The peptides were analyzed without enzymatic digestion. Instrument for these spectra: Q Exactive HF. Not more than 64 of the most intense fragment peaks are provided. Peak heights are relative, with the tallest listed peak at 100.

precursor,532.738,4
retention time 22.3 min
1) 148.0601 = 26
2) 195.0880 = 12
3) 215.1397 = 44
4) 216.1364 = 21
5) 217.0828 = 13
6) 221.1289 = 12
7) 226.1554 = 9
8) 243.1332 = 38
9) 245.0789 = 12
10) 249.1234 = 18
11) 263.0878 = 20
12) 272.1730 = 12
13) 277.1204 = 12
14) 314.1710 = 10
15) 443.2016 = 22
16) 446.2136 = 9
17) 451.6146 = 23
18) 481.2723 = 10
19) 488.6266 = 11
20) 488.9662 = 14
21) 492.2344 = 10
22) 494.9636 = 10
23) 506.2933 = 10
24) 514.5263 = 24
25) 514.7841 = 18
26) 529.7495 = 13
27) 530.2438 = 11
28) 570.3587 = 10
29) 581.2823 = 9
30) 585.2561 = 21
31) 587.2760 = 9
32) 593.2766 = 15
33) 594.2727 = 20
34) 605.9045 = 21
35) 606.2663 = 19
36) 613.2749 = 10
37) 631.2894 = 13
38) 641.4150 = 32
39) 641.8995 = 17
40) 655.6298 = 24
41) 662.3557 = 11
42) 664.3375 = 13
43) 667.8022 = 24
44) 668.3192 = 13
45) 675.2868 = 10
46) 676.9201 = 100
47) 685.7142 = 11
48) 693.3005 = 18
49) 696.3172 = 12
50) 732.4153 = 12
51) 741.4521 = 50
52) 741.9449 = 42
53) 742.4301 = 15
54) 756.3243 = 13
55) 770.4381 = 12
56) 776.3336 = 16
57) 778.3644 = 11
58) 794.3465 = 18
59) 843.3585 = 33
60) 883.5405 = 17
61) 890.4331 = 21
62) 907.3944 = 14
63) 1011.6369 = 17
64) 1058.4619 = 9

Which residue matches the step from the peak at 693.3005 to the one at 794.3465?
The gap is 101.0460, which matches threonine (T), residue mass 101.0477.

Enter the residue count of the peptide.
18 residues long.

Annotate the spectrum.
y1 +E (148.0601) | y2 +D (263.0878) | y6 (756.3243) | y7 +S (843.3585) | y9++ +SK (529.7495) | y10++ +E (594.2727) | y11++ +F (667.8022) | y17+++ (655.6298) | b5 (606.2663) | b6 +S (693.3005) | b7 +T (794.3465) | y2-H2O (245.0789) | y10-H2O++ (585.2561) | b6-H2O (675.2868) | b7-H2O (776.3336) | int. NRGD (443.2016)

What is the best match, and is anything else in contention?
1. YNRGDSTFESKSYKMADE - 99%

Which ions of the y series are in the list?
y1, y2, y6, y7, y9, y10, y11 and y17.

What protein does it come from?
Fibrinogen alpha chain (FGA, P02671), residues 589 to 606.